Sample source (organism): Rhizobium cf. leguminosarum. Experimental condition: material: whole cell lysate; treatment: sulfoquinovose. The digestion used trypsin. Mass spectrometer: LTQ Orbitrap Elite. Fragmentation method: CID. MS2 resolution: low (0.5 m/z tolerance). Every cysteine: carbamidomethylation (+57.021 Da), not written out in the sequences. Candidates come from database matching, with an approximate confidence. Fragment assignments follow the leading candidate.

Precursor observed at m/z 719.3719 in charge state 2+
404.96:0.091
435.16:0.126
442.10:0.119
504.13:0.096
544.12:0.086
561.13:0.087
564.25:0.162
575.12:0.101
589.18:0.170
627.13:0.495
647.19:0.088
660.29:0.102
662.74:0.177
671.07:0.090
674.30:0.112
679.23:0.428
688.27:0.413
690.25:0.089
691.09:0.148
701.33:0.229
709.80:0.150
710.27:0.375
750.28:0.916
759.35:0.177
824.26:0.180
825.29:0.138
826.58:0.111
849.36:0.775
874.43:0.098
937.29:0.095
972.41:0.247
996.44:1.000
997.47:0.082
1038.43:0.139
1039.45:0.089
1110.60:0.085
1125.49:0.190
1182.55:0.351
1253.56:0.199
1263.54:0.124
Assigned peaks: y3+ +FLR (435.16), y4+ +E (564.25), y5+ +D (679.23), y6+ +A (750.28), y7+ +V (849.36), y8+ +F (996.44), y9+ +E (1125.49), y10+ +G (1182.55), y11+ +A (1253.56), y11++ (627.13), y12++ +A (662.74), b5+ (442.10), b6+ +F (589.18), b7+ +V (688.27), b8+ +A (759.35), b9+ +D (874.43), b12+ +EFL (1263.54), a7+ (660.29), prec-H2O++ (710.27), y8+ isotope (997.47)
Ranked matches:
#1 LAAGEFVADEFLR: very high
PTMs: none
Precursor error: -0.5 ppm
Matched intensity: 73%
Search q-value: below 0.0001
Observed mass: 1436.729 Da
Order taken from the database: F11-L12